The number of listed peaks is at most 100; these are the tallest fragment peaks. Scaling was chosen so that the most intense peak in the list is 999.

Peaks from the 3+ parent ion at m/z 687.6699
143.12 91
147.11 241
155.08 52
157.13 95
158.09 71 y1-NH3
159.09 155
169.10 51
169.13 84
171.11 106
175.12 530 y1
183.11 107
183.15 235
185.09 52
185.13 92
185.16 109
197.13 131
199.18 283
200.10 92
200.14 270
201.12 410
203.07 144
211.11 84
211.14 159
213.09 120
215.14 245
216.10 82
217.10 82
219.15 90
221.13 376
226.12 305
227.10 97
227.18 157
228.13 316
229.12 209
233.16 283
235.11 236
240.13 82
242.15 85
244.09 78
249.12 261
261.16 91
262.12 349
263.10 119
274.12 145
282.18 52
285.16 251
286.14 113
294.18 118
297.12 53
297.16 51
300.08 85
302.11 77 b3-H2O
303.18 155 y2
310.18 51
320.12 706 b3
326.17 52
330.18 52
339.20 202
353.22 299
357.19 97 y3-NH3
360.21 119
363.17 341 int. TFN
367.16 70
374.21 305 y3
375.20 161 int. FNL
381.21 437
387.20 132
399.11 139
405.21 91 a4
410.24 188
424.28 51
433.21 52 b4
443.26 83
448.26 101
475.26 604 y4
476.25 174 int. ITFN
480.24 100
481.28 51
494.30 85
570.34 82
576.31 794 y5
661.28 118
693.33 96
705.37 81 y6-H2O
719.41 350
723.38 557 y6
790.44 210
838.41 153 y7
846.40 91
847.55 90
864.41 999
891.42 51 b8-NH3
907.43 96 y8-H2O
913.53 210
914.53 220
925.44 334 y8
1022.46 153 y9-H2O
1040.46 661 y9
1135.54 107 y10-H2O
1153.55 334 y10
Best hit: GDFITFNLLDSDFTTAQR
Probability: 99%
Modified residues: none
Molecular formula: C92H137N23O31
Precursor error: +1.4 ppm
Bond coverage: 12 of 17
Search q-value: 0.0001
Protein: Flagellar P-ring protein (flgI, B6EJG1)
Protein positions: 191-208
Taxon: Aliivibrio salmonicida
Precursor neutral mass: 2059.988 Da
Order taken from the database: G1-F3, T5-L8

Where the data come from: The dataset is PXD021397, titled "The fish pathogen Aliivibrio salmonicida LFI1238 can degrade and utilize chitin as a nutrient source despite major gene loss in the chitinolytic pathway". Source organism: Aliivibrio salmonicida LFI1238. Recorded for this sample: strain: LFI1238; medium: minimal medium with 1% beta-chitin as sole carbon source; time: mid-exponential phase. Enzymatic digestion was performed using trypsin. These are HCD spectra acquired on Q Exactive.